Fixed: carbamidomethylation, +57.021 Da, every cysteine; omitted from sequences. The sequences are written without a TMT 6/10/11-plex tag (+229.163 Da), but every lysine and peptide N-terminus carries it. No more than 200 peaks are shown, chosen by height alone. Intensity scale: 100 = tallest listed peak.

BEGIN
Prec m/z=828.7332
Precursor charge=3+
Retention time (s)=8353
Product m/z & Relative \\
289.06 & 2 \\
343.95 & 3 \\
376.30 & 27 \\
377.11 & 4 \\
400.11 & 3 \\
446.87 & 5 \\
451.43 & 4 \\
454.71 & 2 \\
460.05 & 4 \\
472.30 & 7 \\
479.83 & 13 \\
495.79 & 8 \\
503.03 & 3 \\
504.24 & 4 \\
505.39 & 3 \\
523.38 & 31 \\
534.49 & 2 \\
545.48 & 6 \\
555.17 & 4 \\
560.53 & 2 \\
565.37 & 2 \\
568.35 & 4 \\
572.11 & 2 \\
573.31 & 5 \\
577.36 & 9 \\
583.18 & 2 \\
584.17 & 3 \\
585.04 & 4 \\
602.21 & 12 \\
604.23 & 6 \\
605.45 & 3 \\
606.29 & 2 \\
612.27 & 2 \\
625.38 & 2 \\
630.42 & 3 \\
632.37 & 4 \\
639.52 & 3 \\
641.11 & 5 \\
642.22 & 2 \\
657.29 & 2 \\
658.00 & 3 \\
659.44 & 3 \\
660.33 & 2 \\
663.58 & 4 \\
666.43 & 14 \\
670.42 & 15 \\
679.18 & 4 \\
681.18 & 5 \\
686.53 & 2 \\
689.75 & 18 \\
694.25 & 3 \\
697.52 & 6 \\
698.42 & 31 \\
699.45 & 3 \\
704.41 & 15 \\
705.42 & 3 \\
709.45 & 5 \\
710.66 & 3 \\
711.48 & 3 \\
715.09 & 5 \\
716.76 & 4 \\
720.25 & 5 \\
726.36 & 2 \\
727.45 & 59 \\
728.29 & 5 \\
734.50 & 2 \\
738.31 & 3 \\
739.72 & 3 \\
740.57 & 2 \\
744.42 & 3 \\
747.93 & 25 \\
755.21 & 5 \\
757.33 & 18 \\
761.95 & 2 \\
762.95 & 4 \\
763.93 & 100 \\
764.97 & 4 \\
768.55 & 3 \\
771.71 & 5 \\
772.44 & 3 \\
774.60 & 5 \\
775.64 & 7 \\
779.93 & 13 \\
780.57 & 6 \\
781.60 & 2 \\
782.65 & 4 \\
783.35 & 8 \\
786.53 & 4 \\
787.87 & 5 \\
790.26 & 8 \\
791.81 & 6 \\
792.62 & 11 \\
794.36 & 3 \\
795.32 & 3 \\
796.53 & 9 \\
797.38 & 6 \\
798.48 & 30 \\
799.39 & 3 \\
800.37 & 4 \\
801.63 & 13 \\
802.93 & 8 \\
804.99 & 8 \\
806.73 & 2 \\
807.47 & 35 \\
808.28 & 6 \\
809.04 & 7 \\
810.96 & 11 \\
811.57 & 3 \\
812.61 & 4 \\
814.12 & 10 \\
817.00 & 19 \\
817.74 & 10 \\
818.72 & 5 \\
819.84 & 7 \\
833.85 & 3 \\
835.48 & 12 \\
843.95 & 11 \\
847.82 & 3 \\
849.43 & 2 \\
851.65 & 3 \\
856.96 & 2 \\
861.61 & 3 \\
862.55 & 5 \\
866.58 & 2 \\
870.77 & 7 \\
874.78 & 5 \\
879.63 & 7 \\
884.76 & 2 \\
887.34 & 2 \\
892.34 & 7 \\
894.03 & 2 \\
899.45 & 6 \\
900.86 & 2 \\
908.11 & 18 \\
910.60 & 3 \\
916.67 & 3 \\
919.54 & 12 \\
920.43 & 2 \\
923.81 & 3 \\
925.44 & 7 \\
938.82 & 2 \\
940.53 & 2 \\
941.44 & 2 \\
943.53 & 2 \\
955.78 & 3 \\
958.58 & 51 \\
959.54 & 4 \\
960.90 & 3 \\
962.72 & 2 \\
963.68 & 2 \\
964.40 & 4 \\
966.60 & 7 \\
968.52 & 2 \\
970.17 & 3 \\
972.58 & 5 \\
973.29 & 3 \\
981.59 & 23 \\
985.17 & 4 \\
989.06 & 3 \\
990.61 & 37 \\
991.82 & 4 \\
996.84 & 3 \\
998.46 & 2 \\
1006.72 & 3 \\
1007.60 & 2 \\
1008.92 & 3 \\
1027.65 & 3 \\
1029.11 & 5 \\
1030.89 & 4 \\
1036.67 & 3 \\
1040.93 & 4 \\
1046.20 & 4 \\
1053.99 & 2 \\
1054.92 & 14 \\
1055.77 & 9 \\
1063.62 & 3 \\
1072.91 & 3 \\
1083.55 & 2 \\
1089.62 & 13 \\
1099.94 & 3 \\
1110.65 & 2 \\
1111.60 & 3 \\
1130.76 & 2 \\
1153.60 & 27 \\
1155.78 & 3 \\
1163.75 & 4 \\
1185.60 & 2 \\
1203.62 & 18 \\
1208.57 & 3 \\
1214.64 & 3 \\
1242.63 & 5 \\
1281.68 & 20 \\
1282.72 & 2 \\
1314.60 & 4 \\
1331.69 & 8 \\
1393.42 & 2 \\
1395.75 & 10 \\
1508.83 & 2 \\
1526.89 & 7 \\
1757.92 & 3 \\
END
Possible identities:
1) EITMSQAYQNMCAGM[+15.9949]FK [0.99]
Modifications: oxidation on M15
Chemical formula: C100[13C]8H172N24[15N]2O32S4
Precursor error: +2.2 ppm
Assigned peaks: [(376.30, "y1"), (523.38, "y2"), (670.42, "y3"), (727.45, "y4"), (798.48, "y5"), (958.58, "y6"), (479.83, "y6++"), (1089.62, "y7"), (1203.62, "y8"), (602.21, "y8++"), (1331.69, "y9"), (666.43, "y9++"), (747.93, "y10++"), (472.30, "b2"), (573.31, "b3"), (704.41, "b4"), (919.54, "b6"), (990.61, "b7"), (1153.60, "b8"), (577.36, "b8++"), (1281.68, "b9"), (1395.75, "b10"), (698.42, "b10++"), (763.93, "b11++"), (843.95, "b12++"), (1757.92, "b13"), (908.11, "b14++"), (981.59, "b15++"), (377.11, "y1 13C"), (705.42, "b4 13C"), (728.29, "y4 13C"), (799.39, "y5 13C"), (920.43, "b6 13C"), (959.54, "y6 13C"), (1282.72, "b9 13C")]

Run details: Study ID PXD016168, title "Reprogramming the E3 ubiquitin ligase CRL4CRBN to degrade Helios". The specimen is from Homo sapiens. Conditions of this sample: run type: fraction series; strain: Jurkat; material: cells; health: T-cell acute lymphoblastic leukemia cell line; time: 4 hours; tmt channels: vehicle (DMSO) x3, ALV1 1 µM, ALV2 1 µM; fraction: 16. Proteins were digested with trypsin. Fragmentation by CID; spectra measured on Orbitrap Fusion Lumos. Fragments were measured at unit resolution, so match them within 0.5 m/z.